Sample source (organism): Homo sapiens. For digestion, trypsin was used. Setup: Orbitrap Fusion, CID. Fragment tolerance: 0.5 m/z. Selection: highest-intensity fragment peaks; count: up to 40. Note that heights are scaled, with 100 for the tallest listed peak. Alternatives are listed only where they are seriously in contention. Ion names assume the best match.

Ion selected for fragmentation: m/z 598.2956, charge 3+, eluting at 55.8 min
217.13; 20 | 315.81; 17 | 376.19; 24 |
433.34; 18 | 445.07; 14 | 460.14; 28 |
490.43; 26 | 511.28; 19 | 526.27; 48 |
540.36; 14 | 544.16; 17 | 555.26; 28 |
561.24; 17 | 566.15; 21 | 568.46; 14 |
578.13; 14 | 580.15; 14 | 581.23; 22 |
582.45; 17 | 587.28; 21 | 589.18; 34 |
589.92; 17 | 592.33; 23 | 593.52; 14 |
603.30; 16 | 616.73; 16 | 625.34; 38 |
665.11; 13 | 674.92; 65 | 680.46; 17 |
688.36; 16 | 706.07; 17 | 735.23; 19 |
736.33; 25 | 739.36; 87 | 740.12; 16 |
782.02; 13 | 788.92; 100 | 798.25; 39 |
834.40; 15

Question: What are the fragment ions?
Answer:
376.19 → y1
433.34 → y2
561.24 → y3
511.28 → y6(2+)
625.34 → y8(2+)
674.92 → y9(2+)
739.36 → y10(2+)
788.92 → y11(2+)
445.07 → b4
544.16 → b5
217.13 → b2 or y2(2+)
526.27 → y11(3+) or b5-18
592.33 → parent-18(3+)

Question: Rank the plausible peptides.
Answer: SEVEVDIHYC[Carbamidomethyl]QGK[TMT6plex]
Match confidence: near certain, 99%